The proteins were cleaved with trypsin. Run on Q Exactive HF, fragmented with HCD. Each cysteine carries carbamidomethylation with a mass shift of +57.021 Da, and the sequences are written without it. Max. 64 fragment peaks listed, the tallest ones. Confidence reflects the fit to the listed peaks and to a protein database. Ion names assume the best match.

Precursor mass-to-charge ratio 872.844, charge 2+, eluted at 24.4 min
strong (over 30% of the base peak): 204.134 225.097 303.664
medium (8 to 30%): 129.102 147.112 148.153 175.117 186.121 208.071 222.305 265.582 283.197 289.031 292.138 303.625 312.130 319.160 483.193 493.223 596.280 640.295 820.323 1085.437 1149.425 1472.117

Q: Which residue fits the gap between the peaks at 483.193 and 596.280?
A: The residue mass of leucine or isoleucine (L/I) is 113.084, which matches the gap of 113.087.

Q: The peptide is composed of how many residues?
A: 16 residues.

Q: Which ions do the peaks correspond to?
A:
147.112 → y1 +K
204.134 → y2 +G
319.160 → y3 +N(deam)
493.223 → y5 +SS
640.295 → y6 +F
1149.425 → y10
225.097 → b2 +SH
312.130 → b3 +S
483.193 → b5 +GN
596.280 → b6 +I
129.102 → y1-H2O
186.121 → y2-H2O
820.323 → y15-H2O 2+

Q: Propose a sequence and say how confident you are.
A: SHSGNISCM(ox)DFSSN(deam)GK (99%)

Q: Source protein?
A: Transducin beta-like protein 2 (TBL2, Q9Y4P3, Homo sapiens), residues 88 to 103.

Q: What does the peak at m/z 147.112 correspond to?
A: The peak at m/z 147.112 is assigned to y1, which represents the last residue (K), charge 1+.

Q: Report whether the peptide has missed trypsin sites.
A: Count: 0.

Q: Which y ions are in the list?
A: y1, y2, y3, y5, y6 and y10.